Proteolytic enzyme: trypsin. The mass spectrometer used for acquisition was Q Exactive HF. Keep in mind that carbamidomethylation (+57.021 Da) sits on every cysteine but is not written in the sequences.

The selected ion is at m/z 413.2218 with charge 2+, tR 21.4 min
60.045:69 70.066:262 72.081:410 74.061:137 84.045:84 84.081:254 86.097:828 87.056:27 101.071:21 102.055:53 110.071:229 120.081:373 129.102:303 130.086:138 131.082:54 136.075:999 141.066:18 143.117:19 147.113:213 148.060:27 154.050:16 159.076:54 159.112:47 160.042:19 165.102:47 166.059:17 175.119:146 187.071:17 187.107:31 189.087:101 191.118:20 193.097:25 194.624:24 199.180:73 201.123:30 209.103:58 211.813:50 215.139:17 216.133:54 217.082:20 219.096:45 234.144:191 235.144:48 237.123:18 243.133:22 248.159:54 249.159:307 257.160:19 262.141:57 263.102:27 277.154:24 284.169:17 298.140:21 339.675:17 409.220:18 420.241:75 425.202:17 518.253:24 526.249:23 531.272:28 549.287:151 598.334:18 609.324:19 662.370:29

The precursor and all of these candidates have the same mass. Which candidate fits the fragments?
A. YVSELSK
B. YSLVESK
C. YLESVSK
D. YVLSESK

C, i.e. YLESVSK.

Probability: 95%
Fragment matches: 147.113 = y1 +K, 234.144 = y2 +S, 420.241 = y4 +SV, 549.287 = y5 +E, 662.370 = y6 +L, 277.154 = b2 +YL, 129.102 = y1-H2O, 130.086 = y1-NH3, 216.133 = y2-H2O, 531.272 = y5-H2O, 249.159 = a2, 159.112 = int SV-CO, 187.107 = int SV, 189.087 = int ES-CO, 215.139 = int LE-CO, 217.082 = int ES, 243.133 = int LE, 60.045 = imm(S), 72.081 = imm(V), 84.045 = imm(E-H2O), 84.081 = imm(K-NH3), 86.097 = imm(L/I), 102.055 = imm(E), 136.075 = imm(Y)